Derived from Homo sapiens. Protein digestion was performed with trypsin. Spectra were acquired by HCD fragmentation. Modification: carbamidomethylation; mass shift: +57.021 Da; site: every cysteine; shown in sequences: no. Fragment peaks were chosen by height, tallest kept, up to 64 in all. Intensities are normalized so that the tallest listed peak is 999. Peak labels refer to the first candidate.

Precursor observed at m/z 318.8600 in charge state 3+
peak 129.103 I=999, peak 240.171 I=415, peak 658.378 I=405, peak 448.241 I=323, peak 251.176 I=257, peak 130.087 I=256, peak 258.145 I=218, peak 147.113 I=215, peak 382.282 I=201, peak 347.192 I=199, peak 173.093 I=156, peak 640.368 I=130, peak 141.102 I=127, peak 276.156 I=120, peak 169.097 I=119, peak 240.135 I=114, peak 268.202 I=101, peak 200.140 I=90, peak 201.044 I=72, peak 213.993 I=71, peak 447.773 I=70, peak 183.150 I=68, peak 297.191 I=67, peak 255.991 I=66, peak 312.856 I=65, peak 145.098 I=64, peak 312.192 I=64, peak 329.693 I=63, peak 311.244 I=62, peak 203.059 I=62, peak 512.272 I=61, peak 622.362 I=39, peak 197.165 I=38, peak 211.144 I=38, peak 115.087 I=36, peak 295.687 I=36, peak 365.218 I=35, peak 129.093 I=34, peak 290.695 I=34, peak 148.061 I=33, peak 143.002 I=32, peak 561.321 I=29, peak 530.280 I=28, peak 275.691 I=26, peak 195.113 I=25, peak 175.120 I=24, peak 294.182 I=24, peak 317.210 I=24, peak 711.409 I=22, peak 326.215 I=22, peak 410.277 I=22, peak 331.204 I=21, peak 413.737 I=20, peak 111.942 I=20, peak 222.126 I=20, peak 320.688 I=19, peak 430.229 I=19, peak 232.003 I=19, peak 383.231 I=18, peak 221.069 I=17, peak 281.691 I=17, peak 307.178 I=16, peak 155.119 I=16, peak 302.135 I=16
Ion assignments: 129.103 y1-H2O, 130.087 y1-NH3, 141.102 a2, 147.113 y1, 169.097 b2, 258.145 y2-H2O, 276.156 y2, 294.182 int PLT-H2O, 295.687 b6-H2O^2, 297.191 b3, 302.135 int TAE, 312.192 int PLT, 312.856 prec-H2O^3, 320.688 y6-H2O^2, 329.693 y6^2, 331.204 b7-H2O^2, 347.192 y3, 383.231 int PLTA, 410.277 int AKPL, 430.229 y4-H2O, 448.241 y4, 512.272 int PLTAE, 561.321 y5, 640.368 y6-H2O, 658.378 y6
Suggested sequence: PAKPLTAEK (0.99)
Monoisotopic mass: 953.5546 Da; Protein's organism: Homo sapiens